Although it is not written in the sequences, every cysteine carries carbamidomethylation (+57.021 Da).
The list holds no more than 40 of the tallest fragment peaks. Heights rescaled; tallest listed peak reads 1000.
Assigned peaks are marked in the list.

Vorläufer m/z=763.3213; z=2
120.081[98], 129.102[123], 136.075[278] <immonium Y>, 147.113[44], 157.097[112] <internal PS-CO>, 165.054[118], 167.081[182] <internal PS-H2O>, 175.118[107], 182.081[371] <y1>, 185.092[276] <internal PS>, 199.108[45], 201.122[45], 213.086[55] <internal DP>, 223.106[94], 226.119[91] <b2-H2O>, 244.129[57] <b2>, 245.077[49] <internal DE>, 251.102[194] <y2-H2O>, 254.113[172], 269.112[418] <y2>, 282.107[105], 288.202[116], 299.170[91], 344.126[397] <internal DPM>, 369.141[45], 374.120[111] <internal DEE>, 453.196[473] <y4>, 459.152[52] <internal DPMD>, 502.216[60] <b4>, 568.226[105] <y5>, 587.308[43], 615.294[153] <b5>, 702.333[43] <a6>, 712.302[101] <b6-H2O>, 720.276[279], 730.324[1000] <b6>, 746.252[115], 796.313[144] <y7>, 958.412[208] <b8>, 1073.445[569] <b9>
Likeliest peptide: KDEELDPMDPSSY (very strong)
Modified residues: none
Formula: C64H96N14O27S
Calculated monoisotopic mass: 1524.6290 Da
Precursor error: -0.6 ppm
Share of listed intensity explained: 77%
Source protein: Polyglutamine-binding protein 1 (PQBP1, O60828)
Species: Homo sapiens
Neutral mass: 1524.628 Da
Peptide ends: one end was not made by the enzyme

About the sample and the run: The specimen is from Homo sapiens. Sample conditions: strain: peripheral blood mononuclear cells; material: whole cell lysate; extract: affinity pull-down on immobilised UNC0965 (biotinylated UNC0638). The enzyme used for digestion was trypsin. Spectra were acquired on Q Exactive. These are deconvoluted peaks, so an ion of higher charge, the precursor included, can appear at its 1+ m/z.